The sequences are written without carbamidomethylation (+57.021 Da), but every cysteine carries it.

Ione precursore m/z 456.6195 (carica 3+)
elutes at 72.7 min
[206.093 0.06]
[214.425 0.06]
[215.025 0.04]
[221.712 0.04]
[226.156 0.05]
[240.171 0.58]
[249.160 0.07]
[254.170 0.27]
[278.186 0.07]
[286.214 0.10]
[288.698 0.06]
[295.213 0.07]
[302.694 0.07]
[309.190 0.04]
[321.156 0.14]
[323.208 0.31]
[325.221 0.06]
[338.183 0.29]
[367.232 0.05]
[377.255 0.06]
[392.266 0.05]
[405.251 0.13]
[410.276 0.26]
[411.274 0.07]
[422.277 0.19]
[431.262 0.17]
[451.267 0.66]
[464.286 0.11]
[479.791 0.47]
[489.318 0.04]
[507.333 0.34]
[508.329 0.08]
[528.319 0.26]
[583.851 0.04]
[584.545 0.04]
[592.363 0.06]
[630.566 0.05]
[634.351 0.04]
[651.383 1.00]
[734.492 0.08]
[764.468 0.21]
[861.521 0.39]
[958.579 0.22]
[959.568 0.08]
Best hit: ALKPPPIK(+72.02)LYR (90%)
Modified residues: lactylation on K8 | Formula: C66H110N16O15 | Precursor mass error: +2.2 ppm | Share of listed intensity explained: 74% | Backbone bonds with an ion: 8 of 10 | Neutral mass: 1366.837 Da | Order taken from the database: A1-L2, Y10-R11
Peak identities: y2 338.183, y3 451.267, y4 651.383, y5 764.468, y6 861.521, y6^2 431.262, y7 958.579, y7^2 479.791, y8^2 528.319, y9^2 592.363, b4 410.276, b5 507.333, b5^2 254.170, b6^2 302.694, y2-NH3 321.156, y4-NH3 634.351, y9-NH3^2 583.851, b3-H2O 295.213, b4-H2O 392.266, b5-H2O 489.318, int. KP 226.156, int. KPP 323.208, int. PPPI 405.251

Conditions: The analysed material came from Homo sapiens. Sample details: strain: HepG2; material: cells; health: hepatoblastoma; genotype: wild type; extract: lysine lactylation peptide enrichment (pan anti-Kla). The digestion used trypsin. Tandem mass spectra were obtained on Q Exactive HF by means of HCD fragmentation.